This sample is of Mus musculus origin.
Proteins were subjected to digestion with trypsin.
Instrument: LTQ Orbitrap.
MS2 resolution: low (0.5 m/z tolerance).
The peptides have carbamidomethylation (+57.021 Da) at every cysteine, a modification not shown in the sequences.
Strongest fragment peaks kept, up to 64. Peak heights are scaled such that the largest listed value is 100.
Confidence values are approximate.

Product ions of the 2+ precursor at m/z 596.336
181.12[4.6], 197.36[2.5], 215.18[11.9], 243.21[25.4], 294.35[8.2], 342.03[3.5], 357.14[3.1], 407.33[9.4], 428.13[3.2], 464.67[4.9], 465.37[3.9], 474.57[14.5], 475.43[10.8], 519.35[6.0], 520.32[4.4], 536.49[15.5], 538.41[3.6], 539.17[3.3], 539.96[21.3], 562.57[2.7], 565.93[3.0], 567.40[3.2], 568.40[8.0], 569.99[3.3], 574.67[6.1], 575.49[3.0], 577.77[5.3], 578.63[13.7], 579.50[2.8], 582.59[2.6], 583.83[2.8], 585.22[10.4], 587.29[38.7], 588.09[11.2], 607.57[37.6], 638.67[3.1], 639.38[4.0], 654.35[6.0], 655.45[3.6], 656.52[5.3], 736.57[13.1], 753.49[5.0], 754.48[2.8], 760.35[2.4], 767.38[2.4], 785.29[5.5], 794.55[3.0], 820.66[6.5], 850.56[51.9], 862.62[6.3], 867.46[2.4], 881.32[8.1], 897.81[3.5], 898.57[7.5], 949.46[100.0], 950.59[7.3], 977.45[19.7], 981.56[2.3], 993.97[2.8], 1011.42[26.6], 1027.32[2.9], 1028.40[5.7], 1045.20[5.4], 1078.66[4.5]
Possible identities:
#1 LEVNEAELLR[Label:13C(6)] (prob. 99%)
PTMs: a heavy SILAC label on R10
Chemical formula: C45[13C]6H88N14O18
Intensity explained: 68%
Bonds covered: 9 of 9
Species: Mus musculus
Measured neutral mass: 1190.657 Da
Peak annotations: 181.12 is y1+; 215.18 is a2+; 243.21 is b2+; 294.35 is y2+; 407.33 is y3+; 519.35 is y4-NH3+; 536.49 is y4+; 539.96 is y9++; 567.40 is b5-H2O+; 568.40 is b5-NH3+; 585.22 is b5+; 587.29 is p-H2O++; 607.57 is y5+; 639.38 is b6-NH3+; 656.52 is b6+; 736.57 is y6+; 767.38 is b7-H2O+; 850.56 is y7+; 881.32 is b8-NH3+; 898.57 is b8+; 949.46 is y8+; 950.59 is y8+ isotope; 1011.42 is b9+; 1078.66 is y9+